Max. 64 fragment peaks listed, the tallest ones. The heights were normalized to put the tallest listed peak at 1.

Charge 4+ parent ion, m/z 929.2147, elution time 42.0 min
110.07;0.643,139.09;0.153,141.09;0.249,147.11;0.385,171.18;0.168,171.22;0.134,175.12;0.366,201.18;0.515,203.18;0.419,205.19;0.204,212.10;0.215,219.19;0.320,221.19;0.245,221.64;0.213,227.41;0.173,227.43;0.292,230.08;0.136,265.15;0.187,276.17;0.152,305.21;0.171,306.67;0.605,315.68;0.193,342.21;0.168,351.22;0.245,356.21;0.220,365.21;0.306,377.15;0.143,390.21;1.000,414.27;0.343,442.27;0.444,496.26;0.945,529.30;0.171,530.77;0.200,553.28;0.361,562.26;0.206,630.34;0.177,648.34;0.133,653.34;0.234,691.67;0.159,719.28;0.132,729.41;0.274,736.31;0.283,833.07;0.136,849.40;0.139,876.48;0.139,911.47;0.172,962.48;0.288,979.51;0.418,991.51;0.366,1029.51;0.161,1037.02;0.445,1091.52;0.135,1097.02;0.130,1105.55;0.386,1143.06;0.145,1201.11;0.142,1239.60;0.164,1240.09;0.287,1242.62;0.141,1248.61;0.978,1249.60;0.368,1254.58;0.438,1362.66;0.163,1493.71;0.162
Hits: {"(itraq8)-HSTVFDNLPNPDDRK(itraq8)DYELLC(pam)GDNTR": "fairly confident"}
Formula: C145[13C]14H249N45[15N]2O53S | Backbone bonds with an ion: 20 of 25 | Neutral mass: 3712.830 Da
Labelled peaks: 110.07 -> H immonium | 175.12 -> y1 | 212.10 -> internal-PN | 221.64 -> b1++ | 230.08 -> internal-DN | 265.15 -> b2++ | 276.17 -> y2 | 306.67 -> b3-H2O++ | 315.68 -> b3++ | 356.21 -> b4-H2O++ | 365.21 -> b4++ | 390.21 -> y3 | 414.27 -> a1 | 442.27 -> b1 | 496.26 -> b6++ | 529.30 -> b2 | 553.28 -> b7++ | 562.26 -> y5 | 653.34 -> y13+++ | 691.67 -> y14+++ | 719.28 -> y6-NH3 | 729.41 -> b4 | 736.31 -> y6 | 849.40 -> y7 | 876.48 -> b5 | 962.48 -> y8 | 979.51 -> y13++ | 991.51 -> b6 | 1037.02 -> y14++ | 1091.52 -> y9 | 1105.55 -> b7 | 1143.06 -> y16++ | 1239.60 -> y18-H2O++ | 1240.09 -> y18-NH3++ | 1248.61 -> y18++ | 1254.58 -> y10

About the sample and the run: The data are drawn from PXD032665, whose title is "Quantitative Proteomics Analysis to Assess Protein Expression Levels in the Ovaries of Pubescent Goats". Organism: Capra hircus. Conditions of this sample: strain: Anhui white goat; material: ovary; itraq mix: prepubertal and pubertal ovaries. The protease used was trypsin. The mass spectrometer used for acquisition was Q Exactive HF.